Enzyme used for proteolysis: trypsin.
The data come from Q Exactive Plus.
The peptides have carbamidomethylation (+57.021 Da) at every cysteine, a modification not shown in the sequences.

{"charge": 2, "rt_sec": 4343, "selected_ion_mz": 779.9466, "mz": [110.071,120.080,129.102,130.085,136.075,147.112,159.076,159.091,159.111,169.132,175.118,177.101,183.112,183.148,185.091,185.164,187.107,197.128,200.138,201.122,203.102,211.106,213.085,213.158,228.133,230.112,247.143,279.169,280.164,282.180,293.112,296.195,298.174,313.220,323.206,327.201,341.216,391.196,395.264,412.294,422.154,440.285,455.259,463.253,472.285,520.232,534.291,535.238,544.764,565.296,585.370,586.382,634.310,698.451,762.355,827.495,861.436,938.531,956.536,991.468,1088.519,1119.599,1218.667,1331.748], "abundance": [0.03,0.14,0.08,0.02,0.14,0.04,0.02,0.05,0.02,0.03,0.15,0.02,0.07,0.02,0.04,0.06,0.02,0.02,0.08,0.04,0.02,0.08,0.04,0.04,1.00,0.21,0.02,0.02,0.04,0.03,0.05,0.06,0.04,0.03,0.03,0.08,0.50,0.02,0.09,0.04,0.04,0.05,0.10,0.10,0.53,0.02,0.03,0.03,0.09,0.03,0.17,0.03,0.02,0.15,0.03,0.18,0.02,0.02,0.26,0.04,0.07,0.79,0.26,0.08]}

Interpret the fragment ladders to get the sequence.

From precursor m/z 779.9466 and charge 2+, the neutral mass comes to 1557.879 Da.

y series, read from the C-terminus, starting from water plus a proton (19.018):
y1 175.118: +156.100 = R
y? 472.285: +297.167 = an unassigned stretch
y? 585.370: +113.085 = L/I
y? 698.451: +113.081 = L/I
y? 827.495: +129.044 = E
y? 956.536: +129.041 = E
y? 1119.599: +163.063 = Y
y? 1218.667: +99.068 = V
y? 1331.748: +113.081 = L/I
How far from the last y ion to MH+? 227.14 = a gap (could be A + R, or L/I + N, or Q + V, in either order)

For the b series, read from the N-terminus and start from a proton (1.007):
b2 228.133: +227.126 = a gap (could be A + R, or L/I + N, or Q + V, in either order)
b3 341.216: +113.083 = L/I
b4 440.285: +99.069 = V
b? 861.436: +421.151 = an unassigned stretch

Result: (227.126 Da)LVYEELL(297.167 Da)R, incomplete where a mass is shown. Mass does not tell L from I, so L stands for either.

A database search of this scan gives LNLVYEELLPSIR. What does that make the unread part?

LN weighs 227.127, for the gap of 227.126.
PSI weighs 297.169, for the gap of 297.167.
Peptide mass: 1557.877 Da (calculated).

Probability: 99%
Labelled peaks: 228.133 -> b2; 1119.599 -> y9; 472.285 -> y4; 341.216 -> b3; 956.536 -> y8; 1218.667 -> y10; 827.495 -> y7; 585.370 -> y5; 175.118 -> y1; 698.451 -> y6; 136.075 -> imm(Y); 455.259 -> y4-NH3; 211.106 -> b2-NH3; 1331.748 -> y11; 327.201 -> internal NLV; 200.138 -> a2; 183.112 -> internal SI-H2O; 185.164 -> internal LV-CO; 440.285 -> b4; 293.112 -> internal YE; 201.122 -> internal SI; 422.154 -> internal YEE; 213.158 -> internal LV; 280.164 -> internal LPS-H2O; 185.091 -> internal PS; 298.174 -> internal LPS; 323.206 -> b3-H2O; 535.238 -> internal YEEL; 313.220 -> a3; 938.531 -> y8-H2O; 861.436 -> b7